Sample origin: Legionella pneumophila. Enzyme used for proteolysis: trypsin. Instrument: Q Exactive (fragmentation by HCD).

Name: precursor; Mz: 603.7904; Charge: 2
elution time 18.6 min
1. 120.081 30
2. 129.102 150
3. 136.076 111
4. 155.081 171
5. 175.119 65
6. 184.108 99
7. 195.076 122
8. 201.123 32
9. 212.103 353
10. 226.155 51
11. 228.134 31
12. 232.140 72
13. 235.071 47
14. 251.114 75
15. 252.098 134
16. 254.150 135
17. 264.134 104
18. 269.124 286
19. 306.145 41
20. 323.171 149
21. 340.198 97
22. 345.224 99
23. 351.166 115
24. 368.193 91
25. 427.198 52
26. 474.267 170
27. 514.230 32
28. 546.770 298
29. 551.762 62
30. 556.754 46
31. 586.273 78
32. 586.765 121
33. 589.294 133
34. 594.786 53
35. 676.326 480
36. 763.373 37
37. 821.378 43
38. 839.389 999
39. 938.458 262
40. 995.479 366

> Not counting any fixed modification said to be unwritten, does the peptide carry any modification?
No, there is none to report.

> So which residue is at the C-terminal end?
It is arginine (R).

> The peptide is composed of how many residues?
Number of residues: 11.

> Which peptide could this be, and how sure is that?
NPGVYSDELGR
Confidence in the match: 99%

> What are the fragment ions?
136.076 imm(Y) | 155.081 int(PG) | 175.119 y1 | 184.108 a2 | 195.076 b2-NH3 | 212.103 b2 | 232.140 y2 | 251.114 b3-H2O | 252.098 b3-NH3 | 254.150 int(PGV) | 269.124 b3 | 340.198 a4 | 345.224 y3 | 351.166 b4-NH3 | 368.193 b4 | 474.267 y4 | 514.230 b5-NH3 | 546.770 y10 2+ | 589.294 y5 | 594.786 prec-H2O 2+ | 676.326 y6 | 821.378 y7-H2O | 839.389 y7 | 938.458 y8 | 995.479 y9

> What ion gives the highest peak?
m/z 839.389 is labelled y7, which refers to the last 7 residues (YSDELGR), charge 1+.

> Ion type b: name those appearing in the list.
b2, b3 and b4.

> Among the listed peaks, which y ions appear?
y1, y2, y3, y4, y5, y6, y7, y8, y9 and y10.